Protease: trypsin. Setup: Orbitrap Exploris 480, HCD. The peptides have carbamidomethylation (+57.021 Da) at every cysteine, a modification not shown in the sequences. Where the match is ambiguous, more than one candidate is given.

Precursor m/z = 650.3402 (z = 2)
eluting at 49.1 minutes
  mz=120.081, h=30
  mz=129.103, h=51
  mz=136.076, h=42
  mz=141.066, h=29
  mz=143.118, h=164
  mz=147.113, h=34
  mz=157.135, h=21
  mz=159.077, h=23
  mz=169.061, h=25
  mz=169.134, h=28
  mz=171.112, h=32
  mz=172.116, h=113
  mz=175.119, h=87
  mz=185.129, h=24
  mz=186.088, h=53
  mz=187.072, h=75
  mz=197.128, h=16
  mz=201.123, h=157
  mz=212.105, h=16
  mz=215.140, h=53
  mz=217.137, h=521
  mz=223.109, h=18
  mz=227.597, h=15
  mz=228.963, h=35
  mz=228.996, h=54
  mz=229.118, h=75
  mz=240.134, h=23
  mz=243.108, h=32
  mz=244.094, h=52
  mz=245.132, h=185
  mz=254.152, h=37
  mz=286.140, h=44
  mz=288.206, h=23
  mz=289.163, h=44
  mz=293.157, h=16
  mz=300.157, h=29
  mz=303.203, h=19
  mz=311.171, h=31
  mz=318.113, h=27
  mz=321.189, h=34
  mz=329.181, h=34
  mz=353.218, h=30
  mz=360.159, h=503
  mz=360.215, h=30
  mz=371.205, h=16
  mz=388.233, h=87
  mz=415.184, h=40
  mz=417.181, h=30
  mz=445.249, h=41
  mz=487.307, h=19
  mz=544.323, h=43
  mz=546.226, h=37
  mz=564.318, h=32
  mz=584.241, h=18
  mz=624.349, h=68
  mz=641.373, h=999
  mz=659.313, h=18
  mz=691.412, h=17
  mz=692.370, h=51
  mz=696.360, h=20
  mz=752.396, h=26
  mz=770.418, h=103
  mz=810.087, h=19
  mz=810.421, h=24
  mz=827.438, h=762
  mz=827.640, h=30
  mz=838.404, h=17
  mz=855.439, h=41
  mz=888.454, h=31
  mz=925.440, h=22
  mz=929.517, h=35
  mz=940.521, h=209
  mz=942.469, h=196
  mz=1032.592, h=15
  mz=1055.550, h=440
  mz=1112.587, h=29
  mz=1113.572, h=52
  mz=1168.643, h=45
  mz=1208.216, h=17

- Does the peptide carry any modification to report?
  Modifications to report: none.

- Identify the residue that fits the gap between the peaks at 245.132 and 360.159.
  gap=115.027; residue=aspartate (D); residue mass=115.027

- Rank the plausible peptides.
  MLDIGEPGVVGGR
Probability correct: 99%
Alternative assignments: none close

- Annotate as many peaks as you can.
  143.118 internal IG-28, 159.077 internal GE-28, 169.061 internal GE-18, 171.112 internal IG, 175.119 y1, 187.072 internal GE, 201.123 internal LD-28, 217.137 a2, 229.118 internal LD, 245.132 b2, 254.152 internal PGV, 286.140 internal DIG, 289.163 y3, 300.157 internal IGE, 321.189 y7^2+, 353.218 internal PGVV, 360.159 b3, 371.205 y4-17, 388.233 y4, 415.184 internal DIGE, 544.323 y6, 624.349 y7-17, 641.373 y7, 659.313 b6, 770.418 y8, 810.421 y9-17, 827.438 y9, 940.521 y10, 1055.550 y11, 1168.643 y12

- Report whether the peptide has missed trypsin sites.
  Missed cleavages: none.

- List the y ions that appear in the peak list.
  y1, y3, y4, y6, y7, y8, y9, y10, y11 and y12.

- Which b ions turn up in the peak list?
  b2, b3 and b6.